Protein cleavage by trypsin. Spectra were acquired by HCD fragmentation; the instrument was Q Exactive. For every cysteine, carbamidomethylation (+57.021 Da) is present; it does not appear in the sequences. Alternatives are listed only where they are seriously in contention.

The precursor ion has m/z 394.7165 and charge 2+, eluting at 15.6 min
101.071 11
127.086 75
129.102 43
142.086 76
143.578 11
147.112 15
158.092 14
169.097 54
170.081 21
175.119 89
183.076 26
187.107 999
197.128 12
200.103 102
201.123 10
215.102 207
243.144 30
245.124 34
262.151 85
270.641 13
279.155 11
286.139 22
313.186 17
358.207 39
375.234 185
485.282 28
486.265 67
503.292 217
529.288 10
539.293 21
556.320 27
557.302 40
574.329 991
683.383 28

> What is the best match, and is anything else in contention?
1. DVAQLSR 99%

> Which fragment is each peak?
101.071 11 Q immonium
127.086 75 none
129.102 43 none
142.086 76 none
143.578 11 none
147.112 15 none
158.092 14 y1-NH3
169.097 54 none
170.081 21 none
175.119 89 y1
183.076 26 none
187.107 999 a2
197.128 12 none
200.103 102 AQ internal
201.123 10 LS internal
215.102 207 b2
243.144 30 y4-H2O(2+)
245.124 34 y2-NH3
262.151 85 y2
270.641 13 none
279.155 11 y5-NH3(2+)
286.139 22 b3
313.186 17 AQL internal
358.207 39 y3-NH3
375.234 185 y3
485.282 28 y4-H2O
486.265 67 y4-NH3
503.292 217 y4
529.288 10 none
539.293 21 none
556.320 27 y5-H2O
557.302 40 y5-NH3
574.329 991 y5
683.383 28 none

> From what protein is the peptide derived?
Regulator of microtubule dynamics protein 1 (RMDN1, Q96DB5), residues 127 to 133.

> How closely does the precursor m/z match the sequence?
Theoretical m/z 394.7167; mass error -0.5 ppm.

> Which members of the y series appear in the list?
y1, y2, y3, y4 and y5.